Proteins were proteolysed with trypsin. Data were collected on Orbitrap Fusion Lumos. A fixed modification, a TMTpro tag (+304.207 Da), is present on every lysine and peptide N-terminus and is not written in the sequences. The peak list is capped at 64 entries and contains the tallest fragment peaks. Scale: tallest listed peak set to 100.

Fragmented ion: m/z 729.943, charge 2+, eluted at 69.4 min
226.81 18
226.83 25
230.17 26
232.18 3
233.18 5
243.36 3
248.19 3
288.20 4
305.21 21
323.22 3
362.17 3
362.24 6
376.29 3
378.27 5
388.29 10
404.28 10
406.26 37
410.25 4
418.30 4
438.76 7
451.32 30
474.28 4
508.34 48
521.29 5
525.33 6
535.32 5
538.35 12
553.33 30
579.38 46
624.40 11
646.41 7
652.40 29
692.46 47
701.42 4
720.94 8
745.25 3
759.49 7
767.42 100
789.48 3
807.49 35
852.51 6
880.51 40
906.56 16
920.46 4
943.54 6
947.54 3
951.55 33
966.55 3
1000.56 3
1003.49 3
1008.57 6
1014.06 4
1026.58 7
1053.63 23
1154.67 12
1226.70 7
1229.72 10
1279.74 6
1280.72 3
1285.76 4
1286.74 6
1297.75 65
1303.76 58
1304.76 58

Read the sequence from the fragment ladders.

Precursor (2+) at m/z 729.943: neutral mass 1457.871 Da.

y series, C-terminal end first, starting from the mass of water plus a proton (19.018):
y1 451.32: +432.30 = K(+304.21)
y2 508.34: +57.02 = G
y3 579.38: +71.04 = A
y4 692.46: +113.08 = L/I
y5 807.49: +115.03 = D
y6 906.56: +99.07 = V
y7 1053.63: +147.07 = F
Between the last y ion and the whole peptide (MH+): 405.25 = T with the terminal +304.21

b ions, from the N-terminus, starting at a proton (1.007):
b1 406.26: +405.25 = T with the terminal +304.21
b2 553.33: +147.07 = F
b3 652.40: +99.07 = V
b4 767.42: +115.02 = D
b5 880.51: +113.09 = L/I
b6 951.55: +71.04 = A
b7 1008.57: +57.02 = G
From the final b ion to the full peptide (MH+, water subtracted): 432.30 = K(+304.21)

For the matched peptide, TFVDIAGK, the calculated mass is 1457.874 Da. The mass differences alone cannot distinguish L from I.

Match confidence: 99%
Matched peaks:
- 305.21: intact tag
- 362.17: internal FVD
- 378.27: a1
- 406.26: b1
- 451.32: y1
- 508.34: y2
- 525.33: a2
- 535.32: b2-H2O
- 553.33: b2
- 579.38: y3
- 624.40: a3
- 652.40: b3
- 692.46: y4
- 720.94: prec-H2O++
- 767.42: b4
- 789.48: y5-H2O
- 807.49: y5
- 852.51: a5
- 880.51: b5
- 906.56: y6
- 951.55: b6
- 1008.57: b7
- 1053.63: y7